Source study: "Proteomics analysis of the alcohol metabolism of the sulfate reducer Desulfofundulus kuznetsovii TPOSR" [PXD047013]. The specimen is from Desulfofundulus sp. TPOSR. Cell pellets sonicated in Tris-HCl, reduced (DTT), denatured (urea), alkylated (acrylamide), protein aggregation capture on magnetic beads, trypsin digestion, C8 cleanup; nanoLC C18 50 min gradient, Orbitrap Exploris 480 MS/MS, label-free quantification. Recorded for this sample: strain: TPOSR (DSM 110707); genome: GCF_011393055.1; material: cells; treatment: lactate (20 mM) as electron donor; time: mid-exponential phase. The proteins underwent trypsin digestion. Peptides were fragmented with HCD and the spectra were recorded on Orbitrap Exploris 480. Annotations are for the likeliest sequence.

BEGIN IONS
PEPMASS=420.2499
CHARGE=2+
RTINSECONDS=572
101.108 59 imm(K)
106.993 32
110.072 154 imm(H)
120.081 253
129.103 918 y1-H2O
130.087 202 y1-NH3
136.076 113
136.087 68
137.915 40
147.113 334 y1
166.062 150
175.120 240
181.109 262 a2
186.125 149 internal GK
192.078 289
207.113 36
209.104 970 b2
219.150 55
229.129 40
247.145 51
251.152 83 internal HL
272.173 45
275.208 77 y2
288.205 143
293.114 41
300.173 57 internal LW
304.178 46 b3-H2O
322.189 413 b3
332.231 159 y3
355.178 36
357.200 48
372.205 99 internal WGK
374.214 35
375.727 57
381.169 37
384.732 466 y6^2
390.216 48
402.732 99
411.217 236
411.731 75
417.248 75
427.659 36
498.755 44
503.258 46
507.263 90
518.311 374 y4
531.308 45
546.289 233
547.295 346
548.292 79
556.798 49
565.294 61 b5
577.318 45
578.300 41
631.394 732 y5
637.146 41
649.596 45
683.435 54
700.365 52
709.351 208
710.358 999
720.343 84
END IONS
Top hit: AHLWGKK
ID confidence: very high, 99%
Elemental formula: C40H62N12O8; Precursor mass error: +4.6 ppm; Share of listed intensity explained: 54%; Bond coverage: 6 of 6; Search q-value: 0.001; Protein: Aldehyde ferredoxin oxidoreductase (GFC01_00380, A0A6N7ILA7); Precursor neutral mass: 838.485 Da; Order taken from the database: none